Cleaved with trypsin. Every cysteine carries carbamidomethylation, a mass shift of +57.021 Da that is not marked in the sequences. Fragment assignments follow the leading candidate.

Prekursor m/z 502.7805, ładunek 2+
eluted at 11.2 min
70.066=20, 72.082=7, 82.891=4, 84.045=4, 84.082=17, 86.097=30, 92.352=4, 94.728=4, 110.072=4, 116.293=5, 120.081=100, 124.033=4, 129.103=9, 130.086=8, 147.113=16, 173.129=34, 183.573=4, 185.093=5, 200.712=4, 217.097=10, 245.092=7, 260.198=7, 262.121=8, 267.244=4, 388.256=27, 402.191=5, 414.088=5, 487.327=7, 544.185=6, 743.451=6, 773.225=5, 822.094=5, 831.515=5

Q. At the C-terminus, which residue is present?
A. K, lysine.

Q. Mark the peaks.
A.
y1+ +K	147.113
y2+ +I	260.198
y4+ +GA	388.256
y5+ +V	487.327
y7+ +QQ	743.451
b2+ +FN	262.121
y1-H2O+	129.103
y1-NH3+	130.086
b2-NH3+	245.092
imm(V)	72.082
imm(Q-NH3)	84.045
imm(K-NH3)	84.082
imm(L/I)	86.097
imm(F)	120.081

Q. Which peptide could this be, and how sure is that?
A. FNQQVGAIK
Match probability: 99%